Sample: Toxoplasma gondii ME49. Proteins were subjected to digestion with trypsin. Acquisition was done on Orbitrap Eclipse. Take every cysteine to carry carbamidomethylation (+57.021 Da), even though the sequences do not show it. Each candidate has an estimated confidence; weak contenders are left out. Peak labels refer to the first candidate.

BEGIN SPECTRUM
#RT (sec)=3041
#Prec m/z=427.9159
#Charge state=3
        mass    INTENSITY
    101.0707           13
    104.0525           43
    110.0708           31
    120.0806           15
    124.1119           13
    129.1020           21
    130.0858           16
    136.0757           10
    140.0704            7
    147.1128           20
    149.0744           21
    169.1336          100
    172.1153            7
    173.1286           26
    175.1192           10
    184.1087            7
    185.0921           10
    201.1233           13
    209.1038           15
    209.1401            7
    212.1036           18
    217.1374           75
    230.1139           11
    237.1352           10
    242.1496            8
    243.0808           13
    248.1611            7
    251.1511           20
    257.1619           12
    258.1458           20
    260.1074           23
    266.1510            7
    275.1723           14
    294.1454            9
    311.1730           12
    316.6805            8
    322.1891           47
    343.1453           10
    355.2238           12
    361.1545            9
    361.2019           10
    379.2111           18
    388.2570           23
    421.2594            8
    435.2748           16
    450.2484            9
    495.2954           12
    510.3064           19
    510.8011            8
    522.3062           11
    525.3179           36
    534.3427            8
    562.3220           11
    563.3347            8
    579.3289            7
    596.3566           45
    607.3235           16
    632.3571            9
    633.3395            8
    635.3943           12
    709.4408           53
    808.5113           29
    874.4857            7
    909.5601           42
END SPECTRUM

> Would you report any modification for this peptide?
No, nothing to report.

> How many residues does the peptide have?
Number of residues: 11.

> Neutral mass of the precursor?
1280.726 Da, obtained as 3 × (m/z − 1.00728).

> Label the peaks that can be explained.
101.07 Q immonium, 104.05 M immonium, 110.07 H immonium, 129.10 y(1)-H2O, 130.09 y(1)-NH3, 147.11 y(1), 173.13 internal-TV-CO, 201.12 internal-TV, 209.10 internal-AH, 212.10 internal-QT-H2O, 217.14 a(2), 230.11 internal-QT, 242.15 internal-LQ, 251.15 internal-HL, 257.16 y(2)-H2O, 258.15 y(2)-NH3, 260.11 internal-MQ, 275.17 y(2), 322.19 internal-LAH, 343.15 internal-MQT-H2O, 355.22 y(6)(2+), 361.15 internal-MQT, 379.21 internal-HLQ, 388.26 y(3), 421.26 internal-VLAH, 435.27 internal-LAHL, 450.25 internal-AHLQ, 495.30 b(9)-H2O(2+), 510.31 y(9)-H2O(2+), 510.80 y(9)-NH3(2+), 525.32 y(4), 579.33 y(5)-NH3, 596.36 y(5), 709.44 y(6), 808.51 y(7), 909.56 y(8)

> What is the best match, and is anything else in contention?
IMQTVLAHLQK (confidence 0.99)

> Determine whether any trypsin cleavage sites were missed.
Zero missed sites.

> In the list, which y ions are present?
y1, y2, y3, y4, y5, y6, y7 and y8.